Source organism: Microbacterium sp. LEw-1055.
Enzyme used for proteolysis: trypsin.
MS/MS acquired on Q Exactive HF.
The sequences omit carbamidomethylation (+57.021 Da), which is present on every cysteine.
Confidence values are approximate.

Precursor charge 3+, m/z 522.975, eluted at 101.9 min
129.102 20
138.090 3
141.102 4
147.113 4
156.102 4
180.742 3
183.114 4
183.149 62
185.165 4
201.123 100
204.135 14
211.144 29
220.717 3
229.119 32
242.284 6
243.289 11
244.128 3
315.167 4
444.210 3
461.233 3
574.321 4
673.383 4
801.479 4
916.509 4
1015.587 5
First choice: DLLPIVDKVIQEGK
Assignment confidence: firm, 99%
Molecular formula: C71H123N17O22
Explained intensity: 88%
Backbone bonds with an ion: 9 of 13
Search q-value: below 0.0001
Order taken from the database: D1-L2, L3-I5, Q11-E12
Fragment matches:
mz,ion
201.123,a(2)
183.149,LP-CO internal
229.119,b(2)
211.144,LP internal
129.102,y(1)-H2O
204.135,y(2)
1015.587,y(9)
916.509,y(8)
673.383,y(6)
315.167,y(3)-H2O
147.113,y(1)
801.479,y(7)
574.321,y(5)
444.210,y(4)-NH3
461.233,y(4)
244.128,DK internal